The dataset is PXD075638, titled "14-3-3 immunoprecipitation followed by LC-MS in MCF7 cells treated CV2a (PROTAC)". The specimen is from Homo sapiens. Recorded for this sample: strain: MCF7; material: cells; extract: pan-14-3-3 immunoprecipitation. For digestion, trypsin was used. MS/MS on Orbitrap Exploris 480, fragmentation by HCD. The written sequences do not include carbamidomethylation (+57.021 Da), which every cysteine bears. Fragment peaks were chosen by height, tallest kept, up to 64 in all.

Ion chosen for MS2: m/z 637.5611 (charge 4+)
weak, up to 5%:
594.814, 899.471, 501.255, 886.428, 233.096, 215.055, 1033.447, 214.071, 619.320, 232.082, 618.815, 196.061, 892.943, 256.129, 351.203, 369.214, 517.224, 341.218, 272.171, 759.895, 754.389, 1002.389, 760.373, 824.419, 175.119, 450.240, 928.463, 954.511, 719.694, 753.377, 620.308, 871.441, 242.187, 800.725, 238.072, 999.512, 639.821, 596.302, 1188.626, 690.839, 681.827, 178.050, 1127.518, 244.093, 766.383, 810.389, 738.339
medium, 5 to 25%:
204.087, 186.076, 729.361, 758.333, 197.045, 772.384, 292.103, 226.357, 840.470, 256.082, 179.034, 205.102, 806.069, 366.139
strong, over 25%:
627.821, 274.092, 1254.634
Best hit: MTGTGMLAHEGSSVPHNPNKPSAAR [strong, 90%]
Mods: none; Formula: C105H171N35O35S2; Mass error: +1.4 ppm; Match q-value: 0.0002; Organism: Homo sapiens; Measured neutral mass: 2546.215 Da; Stretches of unproven order: G5-L7, G11-V14, P15-H16, P18-A24
Fragment assignments: y1 175.119, a2 205.102, b2 233.096, y11++ 594.814, y21+++ 719.694, y22+++ 753.377, y15++ 759.895, y23+++ 772.384, y24+++ 806.069, y16++ 824.419, y8 840.470, y17++ 892.943, y18++ 928.463, y9 954.511, y11 1188.626